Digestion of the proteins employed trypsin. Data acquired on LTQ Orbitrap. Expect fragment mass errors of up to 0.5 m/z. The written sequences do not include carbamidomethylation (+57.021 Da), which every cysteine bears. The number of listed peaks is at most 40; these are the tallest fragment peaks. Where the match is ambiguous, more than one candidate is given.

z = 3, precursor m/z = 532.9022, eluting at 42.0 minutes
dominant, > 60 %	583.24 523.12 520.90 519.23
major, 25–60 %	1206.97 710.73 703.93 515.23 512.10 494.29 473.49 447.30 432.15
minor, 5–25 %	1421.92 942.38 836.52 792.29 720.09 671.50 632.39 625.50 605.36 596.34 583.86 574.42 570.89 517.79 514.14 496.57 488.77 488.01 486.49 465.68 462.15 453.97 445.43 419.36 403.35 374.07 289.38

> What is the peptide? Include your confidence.
SANTCAVTCLSPCR
P(correct): 99%

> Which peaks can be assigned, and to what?
519.23: y4, 583.24: b11 2+, 432.15: y3, 447.30: y7 2+, 720.09: y12 2+, 632.39: y5, 496.57: y8 2+, 792.29: y6, 605.36: b6, 403.35: b8 2+, 374.07: b4, 574.42: b11-H2O 2+

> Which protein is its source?
Spider venom protein (NPIL_275751, A0A8X6U5C5), residues 555 to 568.

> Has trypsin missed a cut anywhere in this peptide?
No, none.